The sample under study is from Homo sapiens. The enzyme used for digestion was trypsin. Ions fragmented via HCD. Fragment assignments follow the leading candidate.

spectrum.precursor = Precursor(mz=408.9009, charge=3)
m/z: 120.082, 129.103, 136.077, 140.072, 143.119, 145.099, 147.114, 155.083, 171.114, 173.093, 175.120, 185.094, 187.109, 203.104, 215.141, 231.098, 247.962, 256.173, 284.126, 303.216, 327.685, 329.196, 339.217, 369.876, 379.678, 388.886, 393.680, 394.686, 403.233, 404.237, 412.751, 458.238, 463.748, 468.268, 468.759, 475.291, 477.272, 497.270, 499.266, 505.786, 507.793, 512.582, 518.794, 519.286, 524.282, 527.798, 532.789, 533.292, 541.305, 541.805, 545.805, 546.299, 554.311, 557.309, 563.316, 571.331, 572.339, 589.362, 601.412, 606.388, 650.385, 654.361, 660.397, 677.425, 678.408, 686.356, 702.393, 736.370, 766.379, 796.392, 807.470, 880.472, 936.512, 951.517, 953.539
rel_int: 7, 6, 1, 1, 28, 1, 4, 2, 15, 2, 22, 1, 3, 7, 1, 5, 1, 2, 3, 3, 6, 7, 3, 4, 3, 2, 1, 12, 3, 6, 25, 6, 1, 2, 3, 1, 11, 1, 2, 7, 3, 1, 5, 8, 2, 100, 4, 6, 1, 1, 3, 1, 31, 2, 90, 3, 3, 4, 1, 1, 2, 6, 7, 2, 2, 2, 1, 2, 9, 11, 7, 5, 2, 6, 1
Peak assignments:
120.082	immonium F
143.119	a2
145.099	int(AT-CO)
155.083	int(AT-H2O)
171.114	b2
173.093	int(AT)
175.120	y1
203.104	int(TE-CO)
231.098	int(TE)
303.216	y2
339.217	y5(2+)
404.237	y6-NH3(2+)
412.751	y6(2+)
468.268	y7-H2O(2+)
468.759	y7-NH3(2+)
477.272	y7(2+)
518.794	y8-H2O(2+)
519.286	y8-NH3(2+)
527.798	y8(2+)
554.311	y9-H2O(2+)
563.316	y9(2+)
589.362	y4-NH3
606.388	y4
660.397	y5-NH3
677.425	y5
766.379	b7
807.470	y6-NH3
936.512	y7-NH3
953.539	y7
Matches: {"VATEFAFRKR": 0.99}
Elemental formula: C56H89N17O14; Calculated mass: 1223.6775 Da; Share of listed intensity explained: 73%; Bond coverage: 9 of 9; From protein: Tektin-2 (TEKT2, Q9UIF3); Protein positions: 259-268